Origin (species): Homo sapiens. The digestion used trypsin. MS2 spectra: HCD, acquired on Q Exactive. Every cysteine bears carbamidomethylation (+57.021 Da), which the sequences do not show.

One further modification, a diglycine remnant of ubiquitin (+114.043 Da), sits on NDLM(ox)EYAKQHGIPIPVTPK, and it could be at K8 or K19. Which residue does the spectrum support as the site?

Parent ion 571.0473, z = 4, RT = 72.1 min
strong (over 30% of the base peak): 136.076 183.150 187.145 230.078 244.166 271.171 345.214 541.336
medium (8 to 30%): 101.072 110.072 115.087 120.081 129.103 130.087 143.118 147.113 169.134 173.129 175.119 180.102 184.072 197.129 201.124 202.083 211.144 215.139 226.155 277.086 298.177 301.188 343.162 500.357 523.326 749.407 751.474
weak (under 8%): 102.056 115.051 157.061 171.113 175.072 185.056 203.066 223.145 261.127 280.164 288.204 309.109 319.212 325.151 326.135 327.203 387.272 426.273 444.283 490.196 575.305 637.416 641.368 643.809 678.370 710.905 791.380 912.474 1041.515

Position of the modification: K8. Written out: NDLM(ox)EYAK(gg)QHGIPIPVTPK. Compatible with y2 at 244.166, y5^2 at 271.171 and y5 at 541.336: K8. Not compatible: K19.

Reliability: 99%
What each peak is: 147.113 (y1), 244.166 (y2), 345.214 (y3), 444.283 (y4), 541.336 (y5), 271.171 (y5^2), 751.474 (y7), 230.078 (b2), 343.162 (b3), 490.196 (b4), 129.103 (y1-18), 130.087 (y1-17), 226.155 (y2-18), 327.203 (y3-18), 426.273 (y4-18), 523.326 (y5-18), 325.151 (b3-18), 326.135 (b3-17), 202.083 (a2), 143.118 (internal GI-28), 169.134 (internal PV-28), 171.113 (internal GI), 173.129 (internal VT-28), 183.150 (internal IP-28), 197.129 (internal PV), 201.124 (internal VT), 211.144 (internal IP), 261.127 (internal LM(ox)), 277.086 (internal M(ox)E), 280.164 (internal PVT-18), 298.177 (internal PVT), 101.072 (imm(Q)), 102.056 (imm(E)), 110.072 (imm(H)), 136.076 (imm(Y))